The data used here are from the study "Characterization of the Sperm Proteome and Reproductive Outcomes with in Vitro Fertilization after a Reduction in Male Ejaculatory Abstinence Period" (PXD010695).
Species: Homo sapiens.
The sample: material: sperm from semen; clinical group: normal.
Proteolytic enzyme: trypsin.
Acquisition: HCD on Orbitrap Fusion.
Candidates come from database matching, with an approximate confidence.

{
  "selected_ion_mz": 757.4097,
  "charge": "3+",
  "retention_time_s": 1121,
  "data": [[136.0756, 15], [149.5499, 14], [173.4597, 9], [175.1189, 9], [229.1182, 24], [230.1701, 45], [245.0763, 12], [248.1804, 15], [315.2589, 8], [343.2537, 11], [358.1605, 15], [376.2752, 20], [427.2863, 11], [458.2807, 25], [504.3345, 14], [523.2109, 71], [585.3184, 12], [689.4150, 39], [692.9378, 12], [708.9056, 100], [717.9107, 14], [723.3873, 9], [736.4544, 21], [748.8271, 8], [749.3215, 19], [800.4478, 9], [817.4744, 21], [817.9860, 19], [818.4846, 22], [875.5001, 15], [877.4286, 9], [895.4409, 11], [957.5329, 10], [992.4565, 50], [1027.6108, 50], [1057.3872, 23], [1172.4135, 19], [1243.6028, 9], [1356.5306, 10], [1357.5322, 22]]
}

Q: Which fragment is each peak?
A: immonium Y = 136.08 | b2 = 229.12 | whole tag = 230.17 | b3 = 358.16 | y1 = 376.28 | y2 = 504.33 | y4 = 689.42 | y8²⁺ = 692.94 | internal DYSK[+229.1629] = 723.39 | y9²⁺ = 736.45 | y5-NH3 = 800.45 | y5 = 817.47 | y10²⁺ = 817.99 | y10²⁺ M+1 = 818.48 | y11²⁺ = 875.50 | y7 = 1027.61 | b8 = 1243.60

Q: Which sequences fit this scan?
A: IDEYDYSK[+229.1629]PIQGQQK[+229.1629], 0.99

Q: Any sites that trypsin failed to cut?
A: No missed sites.

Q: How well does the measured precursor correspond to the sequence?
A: The deviation from the calculated m/z of 757.4071 is +3.4 ppm.

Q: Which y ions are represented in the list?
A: y1, y2, y4, y5, y7, y8, y9, y10 and y11.